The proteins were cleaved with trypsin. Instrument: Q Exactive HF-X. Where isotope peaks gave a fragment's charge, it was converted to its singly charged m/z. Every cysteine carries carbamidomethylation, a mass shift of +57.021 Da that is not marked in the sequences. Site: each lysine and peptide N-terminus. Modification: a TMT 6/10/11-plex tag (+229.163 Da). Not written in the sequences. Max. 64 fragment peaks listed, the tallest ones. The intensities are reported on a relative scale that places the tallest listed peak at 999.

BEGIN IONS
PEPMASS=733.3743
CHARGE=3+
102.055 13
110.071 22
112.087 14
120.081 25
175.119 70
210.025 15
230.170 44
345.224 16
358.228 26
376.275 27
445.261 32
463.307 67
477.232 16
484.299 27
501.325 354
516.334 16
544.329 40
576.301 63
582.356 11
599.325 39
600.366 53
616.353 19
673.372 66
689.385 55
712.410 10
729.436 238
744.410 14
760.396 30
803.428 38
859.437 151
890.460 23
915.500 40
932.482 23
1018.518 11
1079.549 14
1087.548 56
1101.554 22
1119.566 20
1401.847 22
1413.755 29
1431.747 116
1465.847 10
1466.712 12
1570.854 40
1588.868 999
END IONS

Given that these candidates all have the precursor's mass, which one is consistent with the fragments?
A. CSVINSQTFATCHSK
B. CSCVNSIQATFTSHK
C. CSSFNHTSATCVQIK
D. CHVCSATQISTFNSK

Select A (CSVINSQTFATCHSK). The number of matched b and y ions is 13 for A, 3 for B, 3 for C and 2 for D.

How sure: 99%
What each peak is:
376.275 → y1
463.307 → y2
600.366 → y3
760.396 → y4
932.482 → y6
1079.549 → y7
477.232 → b2
576.301 → b3
689.385 → b4
803.428 → b5
890.460 → b6
1018.518 → b7
1119.566 → b8
582.356 → y3-H2O
1101.554 → b8-H2O
110.071 → immonium H
120.081 → immonium F
230.170 → tag ion